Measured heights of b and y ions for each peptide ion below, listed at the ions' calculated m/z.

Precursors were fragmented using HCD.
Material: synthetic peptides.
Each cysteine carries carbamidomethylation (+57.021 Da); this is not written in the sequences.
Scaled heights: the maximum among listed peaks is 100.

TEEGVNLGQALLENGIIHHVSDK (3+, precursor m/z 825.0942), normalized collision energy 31
(147.11,75%) [y1]
(231.10,100%) [b2]
(349.17,21%) [y3]
(360.14,21%) [b3]
(417.16,41%) [b4]
(448.24,24%) [y4]
(516.23,29%) [b5]
(560.30,11%) [y10^2]
(585.30,29%) [y5]
(722.36,32%) [y6]
(743.36,27%) [b7]
(800.38,18%) [b8]
(835.44,12%) [y7]
(837.45,5%) [y15^2]
(865.96,55%) [y16^2]
(928.44,29%) [b9]
(948.53,4%) [y8]
(979.53,36%) [y18^2]
(999.47,4%) [b10]
(1005.55,16%) [y9]
(1029.06,10%) [y19^2]
(1057.57,23%) [y20^2]
(1106.57,4%) [b21^2]
(1112.56,9%) [b11]
(1119.59,11%) [y10]
(1122.09,3%) [y21^2]
(1186.61,3%) [y22^2]
(1248.63,8%) [y11]
(1474.80,5%) [y13]
(1730.92,2%) [y16]

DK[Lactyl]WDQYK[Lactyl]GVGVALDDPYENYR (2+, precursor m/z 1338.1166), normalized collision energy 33
(175.12,7%) [y1]
(316.15,29%) [b2]
(338.18,10%) [y2]
(452.23,10%) [y3]
(502.23,12%) [b3]
(581.27,3%) [y4]
(617.26,5%) [b4]
(745.32,4%) [b5]
(841.38,100%) [y6]
(908.38,5%) [b6]
(956.41,16%) [y7]
(1071.44,7%) [y8]
(1108.49,3%) [b7]
(1165.52,3%) [b8]
(1184.52,12%) [y9]
(1255.56,19%) [y10]
(1411.65,30%) [y12]
(1510.72,6%) [y13]
(1567.74,21%) [y14]
(1767.85,8%) [y15]

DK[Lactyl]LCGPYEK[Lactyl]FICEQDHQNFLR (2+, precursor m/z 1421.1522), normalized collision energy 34
(175.12,53%) [y1]
(316.15,80%) [b2]
(429.23,41%) [b3]
(435.27,17%) [y3]
(549.31,36%) [y4]
(677.37,36%) [y5]
(814.43,100%) [y6]
(929.46,21%) [y7]
(1057.52,23%) [y8]

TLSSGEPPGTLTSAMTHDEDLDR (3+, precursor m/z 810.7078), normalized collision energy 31
(175.12,74%) [y1]
(215.14,40%) [b2]
(302.17,17%) [b3]
(324.15,3%) [y5^2]
(389.20,8%) [b4]
(403.23,46%) [y3]
(450.20,10%) [y7^2]
(575.27,7%) [b6]
(645.27,3%) [y11^2]
(647.30,19%) [y5]
(752.34,10%) [y13^2]
(762.33,14%) [y6]
(831.38,3%) [y15^2]
(879.90,7%) [y16^2]
(892.41,4%) [b18^2]
(928.43,100%) [y17^2]
(1000.43,14%) [y8]
(1021.46,3%) [y19^2]
(1108.49,1%) [y21^2]
(1131.47,13%) [y9]
(1141.57,2%) [b12]
(1202.51,4%) [y10]
(1289.54,5%) [y11]
(1390.59,3%) [y12]
(1503.67,5%) [y13]
(1758.80,5%) [y16]

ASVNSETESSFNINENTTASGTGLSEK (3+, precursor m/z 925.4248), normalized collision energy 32
(147.11,61%) [y1]
(159.08,60%) [b2]
(258.14,37%) [b3]
(276.16,25%) [y2]
(363.19,42%) [y3]
(372.19,18%) [b4]
(425.22,2%) [y9^2]
(459.22,13%) [b5]
(476.27,14%) [y4]
(533.29,53%) [y5]
(634.34,23%) [y6]
(689.31,8%) [b7]
(691.36,2%) [y7]
(761.37,3%) [y15^2]
(778.39,100%) [y8]
(818.35,17%) [b8]
(849.43,47%) [y9]
(950.48,50%) [y10]
(1051.53,78%) [y11]
(1165.57,40%) [y12]
(1294.61,52%) [y13]
(1308.60,4%) [y25^2]
(1408.66,16%) [y14]
(1521.74,12%) [y15]

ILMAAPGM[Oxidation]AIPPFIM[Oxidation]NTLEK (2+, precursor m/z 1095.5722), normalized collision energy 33
(147.11,1%) [y1]
(227.18,17%) [b2]
(276.16,1%) [y2]
(358.22,9%) [b3]
(389.24,1%) [y3]
(429.25,6%) [b4]
(490.29,1%) [y4]
(500.29,4%) [b5]
(603.32,3%) [y10^2]
(604.33,3%) [y5]
(751.37,5%) [y6]
(801.40,2%) [b8]
(864.45,3%) [y7]
(872.44,3%) [b9]
(985.52,1%) [b10]
(1011.52,2%) [y8]
(1108.57,6%) [y9]
(1205.62,100%) [y10]
(1318.71,3%) [y11]
(1389.74,2%) [y12]
(1690.85,6%) [y15]

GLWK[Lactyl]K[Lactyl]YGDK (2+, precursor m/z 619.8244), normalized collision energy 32
(147.11,30%) [y1]
(171.11,32%) [b2]
(262.14,20%) [y2]
(319.16,47%) [y3]
(357.19,16%) [b3]
(441.73,3%) [y6^2]
(482.22,70%) [y4]
(534.77,57%) [y7^2]
(557.31,13%) [b4]
(591.31,3%) [y8^2]
(682.34,100%) [y5]
(757.42,3%) [b5]
(882.46,95%) [y6]
(920.49,3%) [b6]
(1068.54,67%) [y7]
(1092.54,1%) [b8]
(1181.62,1%) [y8]

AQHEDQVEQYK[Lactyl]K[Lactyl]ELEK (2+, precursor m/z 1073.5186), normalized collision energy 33
(147.11,52%) [y1]
(200.10,23%) [b2]
(276.16,37%) [y2]
(337.16,100%) [b3]
(389.24,59%) [y3]
(466.20,25%) [b4]
(518.28,81%) [y4]
(581.23,59%) [b5]
(709.29,62%) [b6]
(718.40,77%) [y5]
(808.36,77%) [b7]
(918.51,34%) [y6]
(973.97,86%) [y14^2]
(1065.46,79%) [b9]
(1081.58,53%) [y7]
(1209.64,26%) [y8]
(1228.52,42%) [b10]
(1338.68,77%) [y9]
(1680.83,40%) [y12]

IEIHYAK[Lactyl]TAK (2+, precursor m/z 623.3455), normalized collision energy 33
(147.11,32%) [y1]
(218.15,11%) [y2]
(243.13,65%) [b2]
(319.20,14%) [y3]
(356.22,2%) [b3]
(445.74,95%) [y7^2]
(493.28,17%) [b4]
(502.28,40%) [y8^2]
(514.77,1%) [b8^2]
(519.31,14%) [y4]
(566.80,12%) [y9^2]
(590.35,42%) [y5]
(656.34,9%) [b5]
(727.38,12%) [b6]
(753.41,100%) [y6]
(890.47,59%) [y7]
(927.49,7%) [b7]
(1003.56,89%) [y8]
(1028.54,4%) [b8]
(1099.58,3%) [b9]
(1132.60,9%) [y9]

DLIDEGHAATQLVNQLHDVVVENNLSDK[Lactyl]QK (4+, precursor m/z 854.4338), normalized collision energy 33
(147.11,7%) [y1]
(229.12,30%) [b2]
(275.17,8%) [y2]
(342.20,5%) [b3]
(426.20,1%) [b8^2]
(457.23,1%) [b4]
(461.72,2%) [b9^2]
(475.29,20%) [y3]
(482.26,1%) [y12^3]
(576.27,5%) [b11^2]
(590.31,18%) [y4]
(623.82,1%) [y10^2]
(632.81,6%) [b12^2]
(677.35,100%) [y5]
(780.35,7%) [b7]
(790.43,32%) [y6]
(803.40,3%) [b15^2]
(837.75,3%) [b23^3]
(851.39,11%) [b8]
(855.45,5%) [y22^3]
(859.94,2%) [b16^2]
(875.77,4%) [b24^3]
(904.47,15%) [y7]
(905.47,15%) [y15^2]
(913.46,3%) [b25^3]
(922.43,10%) [b9]
(928.47,6%) [b17^2]
(985.98,40%) [b18^2]
(1018.52,22%) [y8]
(1023.47,6%) [b10]
(1026.52,5%) [y17^2]
(1035.52,55%) [b19^2]
(1062.87,2%) [y28^3]
(1076.06,6%) [y18^2]
(1085.05,50%) [b20^2]
(1100.57,1%) [y29^3]
(1134.58,18%) [b21^2]
(1147.56,11%) [y9]
(1151.53,16%) [b11]
(1199.11,9%) [b22^2]
(1246.63,4%) [y10]
(1256.13,6%) [b23^2]
(1264.62,10%) [b12]
(1282.67,2%) [y22^2]
(1313.15,5%) [b24^2]
(1345.70,2%) [y11]
(1363.69,8%) [b13]
(1605.79,2%) [b15]
(1718.87,3%) [b16]

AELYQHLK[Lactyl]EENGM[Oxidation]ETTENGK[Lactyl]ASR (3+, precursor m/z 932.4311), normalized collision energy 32
(175.12,46%) [y1]
(201.09,22%) [b2]
(262.15,47%) [y2]
(314.17,11%) [b3]
(333.19,46%) [y3]
(467.73,8%) [y8^2]
(477.23,13%) [b4]
(533.30,18%) [y4]
(590.33,52%) [y5]
(704.37,66%) [y6]
(714.34,14%) [b11^2]
(742.35,38%) [b6]
(742.85,26%) [b12^2]
(816.37,15%) [b13^2]
(833.41,81%) [y7]
(855.44,16%) [b7]
(934.46,100%) [y8]
(981.94,12%) [b16^2]
(1035.51,69%) [y9]
(1055.55,28%) [b8]
(1160.03,17%) [y19^2]
(1164.55,15%) [y10]
(1184.59,34%) [b9]
(1267.57,4%) [b21^2]
(1313.64,11%) [b10]
(1427.68,7%) [b11]
(1482.65,5%) [y13]
(1484.70,3%) [b12]
(1631.74,6%) [b13]
(1861.83,2%) [b15]

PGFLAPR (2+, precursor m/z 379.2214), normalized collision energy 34
(155.08,36%) [b2]
(175.12,65%) [y1]
(272.17,15%) [y2]
(302.15,10%) [b3]
(343.21,23%) [y3]
(415.23,1%) [b4]
(456.29,32%) [y4]
(486.27,1%) [b5]
(603.36,27%) [y5]
(660.38,100%) [y6]

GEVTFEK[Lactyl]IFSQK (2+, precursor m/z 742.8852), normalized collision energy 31
(147.11,54%) [y1]
(187.07,100%) [b2]
(275.17,7%) [y2]
(286.14,29%) [b3]
(362.20,73%) [y3]
(387.19,28%) [b4]
(476.26,6%) [y7^2]
(509.27,54%) [y4]
(534.26,3%) [b5]
(549.80,7%) [y8^2]
(562.29,1%) [b9^2]
(600.32,5%) [y9^2]
(622.36,28%) [y5]
(822.47,22%) [y6]
(951.51,41%) [y7]
(976.50,2%) [b8]
(1098.58,37%) [y8]
(1199.63,26%) [y9]
(1210.60,1%) [b10]
(1298.70,4%) [y10]

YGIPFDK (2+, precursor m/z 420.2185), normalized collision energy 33
(147.11,17%) [y1]
(221.09,26%) [b2]
(253.63,4%) [y4^2]
(262.14,51%) [y2]
(409.21,20%) [y3]
(506.26,100%) [y4]
(619.34,4%) [y5]
(676.37,11%) [y6]